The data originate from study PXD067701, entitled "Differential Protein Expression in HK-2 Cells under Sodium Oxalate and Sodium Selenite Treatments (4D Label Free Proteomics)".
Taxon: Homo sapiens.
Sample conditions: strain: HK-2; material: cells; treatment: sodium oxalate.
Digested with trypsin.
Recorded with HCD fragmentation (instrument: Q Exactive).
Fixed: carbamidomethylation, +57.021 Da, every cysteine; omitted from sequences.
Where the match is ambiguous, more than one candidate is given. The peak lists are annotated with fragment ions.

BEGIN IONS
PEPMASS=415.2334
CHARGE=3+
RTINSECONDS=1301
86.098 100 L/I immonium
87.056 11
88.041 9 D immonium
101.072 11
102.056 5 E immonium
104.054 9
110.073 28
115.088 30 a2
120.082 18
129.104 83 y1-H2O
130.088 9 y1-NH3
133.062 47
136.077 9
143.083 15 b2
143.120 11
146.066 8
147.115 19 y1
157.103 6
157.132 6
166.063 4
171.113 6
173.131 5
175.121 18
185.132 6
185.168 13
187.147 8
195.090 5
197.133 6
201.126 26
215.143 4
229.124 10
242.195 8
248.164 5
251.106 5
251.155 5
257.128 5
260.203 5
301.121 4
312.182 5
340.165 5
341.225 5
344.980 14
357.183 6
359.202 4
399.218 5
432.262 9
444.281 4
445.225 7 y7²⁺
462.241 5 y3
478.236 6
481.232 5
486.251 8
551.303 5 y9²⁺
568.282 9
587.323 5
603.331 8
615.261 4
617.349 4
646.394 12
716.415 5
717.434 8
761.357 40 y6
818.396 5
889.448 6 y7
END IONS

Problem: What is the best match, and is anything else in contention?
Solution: AAVLKPSDWEK (confidence 0.99)